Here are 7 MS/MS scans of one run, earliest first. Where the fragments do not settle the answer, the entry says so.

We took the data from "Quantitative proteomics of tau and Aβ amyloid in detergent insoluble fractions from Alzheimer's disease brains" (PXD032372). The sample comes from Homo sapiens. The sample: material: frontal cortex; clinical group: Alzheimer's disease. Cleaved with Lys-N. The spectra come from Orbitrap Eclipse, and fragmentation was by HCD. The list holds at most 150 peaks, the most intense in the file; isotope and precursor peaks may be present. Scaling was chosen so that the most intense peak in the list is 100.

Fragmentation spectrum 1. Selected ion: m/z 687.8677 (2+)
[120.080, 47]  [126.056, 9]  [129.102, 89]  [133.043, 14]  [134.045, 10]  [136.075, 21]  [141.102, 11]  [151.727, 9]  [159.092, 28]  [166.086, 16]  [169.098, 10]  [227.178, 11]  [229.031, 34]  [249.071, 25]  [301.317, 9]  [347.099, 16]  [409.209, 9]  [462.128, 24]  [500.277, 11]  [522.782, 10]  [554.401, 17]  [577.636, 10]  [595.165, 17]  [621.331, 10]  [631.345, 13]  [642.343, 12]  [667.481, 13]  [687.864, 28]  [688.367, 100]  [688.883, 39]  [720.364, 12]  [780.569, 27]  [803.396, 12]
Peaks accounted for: 249.07 (y2 +DD), 595.17 (y5 +C[+57.0215]GE), 554.40 (b5), 667.48 (b6 +L), 780.57 (b7 +L), 687.86 (precursor²⁺), 133.04 (immonium C(cam))
Plausible peptides:
#1 KKALLLLC[+57.0215]GEDD (highly likely, 90%)
Mods: carbamidomethylation on C8 | Chemical formula: C59H103N15O20S | Taxon: Homo sapiens

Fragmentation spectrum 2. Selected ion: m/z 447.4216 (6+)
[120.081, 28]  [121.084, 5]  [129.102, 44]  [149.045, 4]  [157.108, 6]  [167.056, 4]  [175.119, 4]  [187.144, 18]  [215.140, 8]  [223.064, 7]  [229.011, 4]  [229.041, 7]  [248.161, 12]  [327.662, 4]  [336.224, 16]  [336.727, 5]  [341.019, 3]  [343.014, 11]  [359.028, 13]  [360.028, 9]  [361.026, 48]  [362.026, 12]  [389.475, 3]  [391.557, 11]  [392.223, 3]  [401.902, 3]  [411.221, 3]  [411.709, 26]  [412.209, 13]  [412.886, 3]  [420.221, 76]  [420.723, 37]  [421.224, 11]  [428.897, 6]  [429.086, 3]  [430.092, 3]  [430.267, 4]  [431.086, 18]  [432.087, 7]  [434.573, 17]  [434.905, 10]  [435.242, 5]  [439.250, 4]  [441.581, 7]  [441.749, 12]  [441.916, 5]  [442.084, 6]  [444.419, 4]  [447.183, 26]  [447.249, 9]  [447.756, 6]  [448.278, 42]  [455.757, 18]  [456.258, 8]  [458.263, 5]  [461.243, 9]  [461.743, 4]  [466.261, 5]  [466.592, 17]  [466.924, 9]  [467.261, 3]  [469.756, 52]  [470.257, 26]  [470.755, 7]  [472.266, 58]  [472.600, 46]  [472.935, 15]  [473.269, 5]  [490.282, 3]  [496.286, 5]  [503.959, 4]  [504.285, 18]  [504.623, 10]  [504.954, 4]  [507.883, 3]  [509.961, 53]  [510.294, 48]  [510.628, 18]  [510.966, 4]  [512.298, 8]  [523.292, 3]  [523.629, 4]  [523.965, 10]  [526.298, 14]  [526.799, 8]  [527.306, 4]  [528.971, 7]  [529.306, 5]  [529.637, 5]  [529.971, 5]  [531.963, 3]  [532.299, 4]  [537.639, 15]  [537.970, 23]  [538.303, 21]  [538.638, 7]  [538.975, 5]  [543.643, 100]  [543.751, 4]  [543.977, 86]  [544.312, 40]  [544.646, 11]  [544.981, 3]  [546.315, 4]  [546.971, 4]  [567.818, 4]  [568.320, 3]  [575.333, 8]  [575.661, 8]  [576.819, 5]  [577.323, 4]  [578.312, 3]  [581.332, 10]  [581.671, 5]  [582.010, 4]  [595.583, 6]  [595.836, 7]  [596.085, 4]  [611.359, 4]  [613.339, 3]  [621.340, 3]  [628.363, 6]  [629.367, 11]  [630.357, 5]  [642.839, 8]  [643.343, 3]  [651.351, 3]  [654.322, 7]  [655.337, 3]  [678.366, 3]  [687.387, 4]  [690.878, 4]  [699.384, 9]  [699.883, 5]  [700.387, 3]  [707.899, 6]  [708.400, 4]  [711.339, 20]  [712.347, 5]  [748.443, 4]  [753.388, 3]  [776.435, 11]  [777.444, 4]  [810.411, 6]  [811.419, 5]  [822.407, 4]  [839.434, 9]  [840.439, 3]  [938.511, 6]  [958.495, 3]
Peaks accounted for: 175.12 (y1 +R), 336.22 (y5²⁺), 391.56 (y9³⁺), 651.35 (y10²⁺ +E), 434.57 (y10³⁺), 707.90 (y11²⁺ +L), 472.27 (y11³⁺), 509.96 (y12³⁺ +L), 543.64 (y13³⁺ +T), 581.33 (y14³⁺ +L), 839.43 (b8), 420.22 (b8²⁺), 938.51 (b9 +V), 469.76 (b9²⁺), 526.30 (b10²⁺ +L), 576.82 (b11²⁺ +T), 532.30 (b15³⁺), 157.11 (y1-H2O), 642.84 (y10-NH3²⁺), 699.38 (y11-NH3²⁺), 822.41 (b8-NH3), 411.22 (b8-H2O²⁺), 411.71 (b8-NH3²⁺), 461.24 (b9-NH3²⁺), 567.82 (b11-H2O²⁺), 444.42 (precursor-H2O⁶⁺), 187.14 (internal LT-CO), 215.14 (internal LT), 654.32 (internal PVREGD), 336.73 (y5²⁺ iso1), 412.21 (b8-NH3²⁺ iso1), 420.72 (b8²⁺ iso1), 421.22 (b8²⁺ iso2), 434.91 (y10³⁺ iso1), 435.24 (y10³⁺ iso2), 461.74 (b9-NH3²⁺ iso1), 470.26 (b9²⁺ iso1), 470.76 (b9²⁺ iso2), 472.60 (y11³⁺ iso1), 472.94 (y11³⁺ iso2), 473.27 (y11³⁺ iso3), 510.29 (y12³⁺ iso1), 510.63 (y12³⁺ iso2), 510.97 (y12³⁺ iso3), 526.80 (b10²⁺ iso1), 527.31 (b10²⁺ iso2), 543.98 (y13³⁺ iso1), 544.31 (y13³⁺ iso2), 544.65 (y13³⁺ iso3), 568.32 (b11-H2O²⁺ iso1), 577.32 (b11²⁺ iso1), 581.67 (y14³⁺ iso1), 582.01 (y14³⁺ iso2), 643.34 (y10-NH3²⁺ iso1), 699.88 (y11-NH3²⁺ iso1), 700.39 (y11-NH3²⁺ iso2), 708.40 (y11²⁺ iso1), 840.44 (b8 iso1)
Plausible peptides:
#1 KGPVREGDVLTLLESEREARRLR (highly likely, 90%)
Mods: none | Chemical formula: C113H199N39O36 | Taxon: Homo sapiens

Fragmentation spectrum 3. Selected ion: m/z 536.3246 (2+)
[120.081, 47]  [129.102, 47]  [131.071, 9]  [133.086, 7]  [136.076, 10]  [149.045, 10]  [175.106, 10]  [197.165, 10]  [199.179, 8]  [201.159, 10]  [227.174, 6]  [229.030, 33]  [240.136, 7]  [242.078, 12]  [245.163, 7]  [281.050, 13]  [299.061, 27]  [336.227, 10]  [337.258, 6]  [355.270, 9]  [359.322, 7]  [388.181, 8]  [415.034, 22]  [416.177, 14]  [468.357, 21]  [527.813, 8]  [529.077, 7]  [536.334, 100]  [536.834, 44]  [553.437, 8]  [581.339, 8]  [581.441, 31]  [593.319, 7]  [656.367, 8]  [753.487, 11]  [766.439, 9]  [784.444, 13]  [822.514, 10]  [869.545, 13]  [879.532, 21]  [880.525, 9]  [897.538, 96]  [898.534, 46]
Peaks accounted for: 175.11 (y2 +VG), 355.27 (b3 +KLL), 468.36 (b4 +L), 581.44 (b5 +I), 753.49 (b7 +GD), 897.54 (b9 +SG), 416.18 (y5-H2O), 337.26 (b3-H2O), 822.51 (b8-H2O), 879.53 (b9-H2O), 869.55 (a9), 527.81 (precursor-NH3²⁺), 898.53 (b9 iso1)
Plausible peptides:
#1 KLLLIGDSGVG (about even, 50%)
#2 KLLIIGDSGVG (about even, 50%)

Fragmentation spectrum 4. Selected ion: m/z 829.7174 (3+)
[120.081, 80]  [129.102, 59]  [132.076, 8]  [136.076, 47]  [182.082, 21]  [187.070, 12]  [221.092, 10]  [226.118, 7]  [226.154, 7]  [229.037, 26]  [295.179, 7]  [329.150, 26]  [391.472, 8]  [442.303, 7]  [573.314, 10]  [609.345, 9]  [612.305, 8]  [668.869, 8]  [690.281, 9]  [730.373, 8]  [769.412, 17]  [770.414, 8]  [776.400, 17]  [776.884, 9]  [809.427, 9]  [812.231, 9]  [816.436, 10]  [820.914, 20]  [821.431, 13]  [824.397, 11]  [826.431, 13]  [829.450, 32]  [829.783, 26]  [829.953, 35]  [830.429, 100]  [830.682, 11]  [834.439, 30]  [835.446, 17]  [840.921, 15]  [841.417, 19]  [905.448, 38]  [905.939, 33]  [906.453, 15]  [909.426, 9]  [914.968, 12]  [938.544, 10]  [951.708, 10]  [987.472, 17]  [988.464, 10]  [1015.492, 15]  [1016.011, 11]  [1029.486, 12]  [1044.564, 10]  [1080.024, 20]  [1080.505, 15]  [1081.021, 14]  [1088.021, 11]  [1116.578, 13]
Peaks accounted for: 182.08 (y1 +Y), 329.15 (y2 +F), 226.15 (b2 +KP), 612.31 (b10²⁺), 776.40 (b13²⁺ +ITN), 840.92 (b14²⁺ +E), 905.45 (b15²⁺ +E), 1015.49 (b17²⁺ +YG), 1080.02 (b18²⁺ +E), 609.35 (b5-NH3), 120.08 (immonium F), 136.08 (immonium Y), 841.42 (b14²⁺ iso1)
Plausible peptides:
#1 KPIWTRNPDDITNEEYGEFY (highly likely, 90%)
Mods: none | Chemical formula: C113H159N27O37 | Taxon: Homo sapiens

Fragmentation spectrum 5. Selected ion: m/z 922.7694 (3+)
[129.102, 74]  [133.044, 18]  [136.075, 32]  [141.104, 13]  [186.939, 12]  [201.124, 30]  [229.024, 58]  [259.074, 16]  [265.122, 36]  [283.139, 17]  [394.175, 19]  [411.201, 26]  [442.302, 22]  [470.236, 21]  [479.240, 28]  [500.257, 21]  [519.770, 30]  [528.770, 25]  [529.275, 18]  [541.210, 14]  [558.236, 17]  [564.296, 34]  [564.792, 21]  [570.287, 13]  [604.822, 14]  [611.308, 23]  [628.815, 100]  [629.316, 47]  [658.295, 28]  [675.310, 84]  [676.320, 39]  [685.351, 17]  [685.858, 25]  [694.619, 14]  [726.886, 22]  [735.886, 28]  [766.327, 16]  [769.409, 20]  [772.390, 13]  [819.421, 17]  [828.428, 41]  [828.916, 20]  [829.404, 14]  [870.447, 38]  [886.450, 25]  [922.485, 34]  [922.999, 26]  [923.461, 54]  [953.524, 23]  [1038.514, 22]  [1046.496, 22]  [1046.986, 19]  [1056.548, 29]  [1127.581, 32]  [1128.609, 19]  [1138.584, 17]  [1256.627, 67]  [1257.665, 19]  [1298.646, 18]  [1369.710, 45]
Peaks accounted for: 265.12 (y2 +M[+15.9949]V), 675.31 (y6), 500.26 (b4), 870.45 (b7 +EQL), 479.24 (b8²⁺ +S), 1056.55 (b9 +V), 528.77 (b9²⁺), 1127.58 (b10 +A), 564.30 (b10²⁺), 1256.63 (b11 +E), 628.82 (b11²⁺), 1369.71 (b12 +I), 685.35 (b12²⁺), 735.89 (b13²⁺ +T), 828.43 (b15²⁺ +NA), 1046.50 (b18²⁺ +C[+57.0215]FE), 201.12 (y2-CH4SO), 658.30 (y6-NH3), 470.24 (b8-H2O²⁺), 519.77 (b9-H2O²⁺), 726.89 (b13-H2O²⁺), 819.42 (b15-H2O²⁺), 283.14 (internal PAN), 411.20 (internal PANQ), 558.24 (internal PANQM[+15.9949]), 133.04 (immonium C(cam)), 136.08 (immonium Y), 529.28 (b9²⁺ iso1), 564.79 (b10²⁺ iso1), 629.32 (b11²⁺ iso1), 685.86 (b12²⁺ iso1)
Plausible peptides:
#1 KAYHEQLSVAEITNAC[+57.0215]FEPANQM[+15.9949]V (highly likely, 90%)
Mods: carbamidomethylation on C16 and oxidation on M23 | Chemical formula: C119H184N32O40S2

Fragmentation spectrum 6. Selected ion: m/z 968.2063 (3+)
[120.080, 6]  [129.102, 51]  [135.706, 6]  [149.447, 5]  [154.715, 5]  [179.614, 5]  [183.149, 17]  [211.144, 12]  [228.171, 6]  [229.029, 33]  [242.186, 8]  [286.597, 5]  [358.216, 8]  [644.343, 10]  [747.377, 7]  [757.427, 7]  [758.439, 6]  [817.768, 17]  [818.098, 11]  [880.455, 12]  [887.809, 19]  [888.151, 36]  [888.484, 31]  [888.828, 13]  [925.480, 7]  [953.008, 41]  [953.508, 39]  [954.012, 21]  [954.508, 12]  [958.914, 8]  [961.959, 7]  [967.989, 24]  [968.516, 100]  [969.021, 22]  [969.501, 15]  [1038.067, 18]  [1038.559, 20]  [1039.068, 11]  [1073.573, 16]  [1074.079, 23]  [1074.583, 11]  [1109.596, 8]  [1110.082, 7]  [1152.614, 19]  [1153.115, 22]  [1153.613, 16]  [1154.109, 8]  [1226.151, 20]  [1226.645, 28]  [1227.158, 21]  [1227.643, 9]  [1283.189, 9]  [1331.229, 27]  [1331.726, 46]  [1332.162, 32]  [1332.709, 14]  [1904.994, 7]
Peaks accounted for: 1904.99 (y17), 953.01 (y17²⁺), 1038.07 (y19²⁺ +GL), 1073.57 (y20²⁺ +A), 1152.61 (y22²⁺ +SA), 1226.15 (y23²⁺ +F), 1331.23 (y25²⁺ +PI), 887.81 (y25³⁺), 242.19 (b2 +KI), 129.10 (y1-H2O), 228.17 (y2-H2O), 120.08 (immonium F), 888.15 (y25³⁺ iso1), 888.48 (y25³⁺ iso2), 953.51 (y17²⁺ iso1), 954.01 (y17²⁺ iso2), 954.51 (y17²⁺ iso3), 1038.56 (y19²⁺ iso1), 1039.07 (y19²⁺ iso2), 1074.08 (y20²⁺ iso1), 1074.58 (y20²⁺ iso2), 1153.12 (y22²⁺ iso1), 1153.61 (y22²⁺ iso2), 1154.11 (y22²⁺ iso3), 1226.65 (y23²⁺ iso1), 1331.73 (y25²⁺ iso1)
Plausible peptides:
#1 KIPIFSAAGLPHNEIAAQIC[+57.0215]RQAGLVK (about even, 60%)

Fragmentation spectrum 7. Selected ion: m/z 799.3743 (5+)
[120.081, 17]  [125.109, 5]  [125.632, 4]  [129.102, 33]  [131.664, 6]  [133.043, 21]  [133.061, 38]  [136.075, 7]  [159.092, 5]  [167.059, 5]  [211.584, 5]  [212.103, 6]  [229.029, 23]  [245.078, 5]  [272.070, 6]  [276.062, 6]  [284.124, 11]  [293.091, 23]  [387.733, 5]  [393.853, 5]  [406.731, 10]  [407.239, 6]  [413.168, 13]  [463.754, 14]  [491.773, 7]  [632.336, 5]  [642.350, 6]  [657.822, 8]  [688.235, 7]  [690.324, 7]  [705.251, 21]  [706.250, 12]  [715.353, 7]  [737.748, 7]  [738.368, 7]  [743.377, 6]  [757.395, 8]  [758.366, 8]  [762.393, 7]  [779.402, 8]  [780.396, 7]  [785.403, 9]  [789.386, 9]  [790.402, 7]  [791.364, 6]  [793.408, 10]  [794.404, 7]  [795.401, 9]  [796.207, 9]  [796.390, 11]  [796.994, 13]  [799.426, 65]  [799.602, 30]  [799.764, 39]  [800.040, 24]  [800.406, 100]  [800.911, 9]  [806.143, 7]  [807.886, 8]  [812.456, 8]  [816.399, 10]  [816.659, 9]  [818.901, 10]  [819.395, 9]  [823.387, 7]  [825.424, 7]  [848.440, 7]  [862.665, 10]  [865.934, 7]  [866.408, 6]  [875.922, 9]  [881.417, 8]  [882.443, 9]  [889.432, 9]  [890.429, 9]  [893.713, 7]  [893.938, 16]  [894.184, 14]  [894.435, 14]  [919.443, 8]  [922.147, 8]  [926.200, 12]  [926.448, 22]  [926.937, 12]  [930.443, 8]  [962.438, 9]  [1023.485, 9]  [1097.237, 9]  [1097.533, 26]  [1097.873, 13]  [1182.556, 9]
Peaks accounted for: 133.06 (y1 +N), 293.09 (y2 +C[+57.0215]), 705.25 (y6), 893.71 (y22³⁺), 642.35 (b5), 812.46 (b7 +AV), 406.73 (b7²⁺), 463.75 (b8²⁺ +N), 657.82 (b12²⁺), 276.06 (y2-NH3), 688.24 (y6-NH3), 762.39 (b14-NH3²⁺), 284.12 (internal PAD), 120.08 (immonium F), 133.04 (immonium C(cam)), 706.25 (y6 iso1)
Plausible peptides:
#1 KERVEAVNMAEGIIHDTETKM[+15.9949]EEFKDQLPADEC[+57.0215]N (about even, 55%)